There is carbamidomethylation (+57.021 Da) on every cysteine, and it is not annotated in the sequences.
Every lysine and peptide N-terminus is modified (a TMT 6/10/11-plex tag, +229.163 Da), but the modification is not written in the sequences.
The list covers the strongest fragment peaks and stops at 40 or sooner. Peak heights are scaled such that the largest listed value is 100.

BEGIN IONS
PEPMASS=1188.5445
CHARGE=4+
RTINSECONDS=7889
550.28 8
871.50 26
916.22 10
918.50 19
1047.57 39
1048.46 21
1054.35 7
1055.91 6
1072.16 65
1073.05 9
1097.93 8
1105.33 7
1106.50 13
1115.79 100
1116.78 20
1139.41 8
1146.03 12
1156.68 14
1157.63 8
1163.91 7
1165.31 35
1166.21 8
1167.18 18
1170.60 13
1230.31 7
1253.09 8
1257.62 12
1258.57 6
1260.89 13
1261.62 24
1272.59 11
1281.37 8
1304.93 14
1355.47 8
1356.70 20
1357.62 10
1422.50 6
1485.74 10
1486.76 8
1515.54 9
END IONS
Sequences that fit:
1. VTEETEEPIVECQ(deam)ECETEVSPSQTGGSSGDLGDISSFSSK (55%)
2. VTEETEEPIVECQECETEVSPSQ(deam)TGGSSGDLGDISSFSSK (15%)
3. VTEETEEPIVECQECETEVSPSQTGGSSGDLGDISSFSSK isolated at M+1 (5%)
Neutral mass: 4750.149 Da
Ions assigned, taking the likeliest candidate: y(21)++ (1115.79); y(20)++ (1072.16); b(7)+ (1047.57); y(22)++ (1165.31); y(6)+ (871.50); b(19)++ (1261.62); b(7)+ iso1 (1048.46); b(10)+ (1356.70); b(6)+ (918.50); y(9)+ (1156.68); b(20)++ (1304.93); b(9)+ (1257.62); b(10)+ iso1 (1357.62); y(17)++ (916.22); b(11)+ (1485.74); y(9)+ iso1 (1157.63); y(3)+ (550.28); b(11)+ iso1 (1486.76); b(9)+ iso1 (1258.57)

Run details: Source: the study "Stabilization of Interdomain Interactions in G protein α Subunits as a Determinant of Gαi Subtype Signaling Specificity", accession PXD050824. Sample source (organism): Homo sapiens. Protease used: trypsin. Acquisition details: instrument Orbitrap Fusion, fragmentation CID. Fragment tolerance: 0.5 m/z.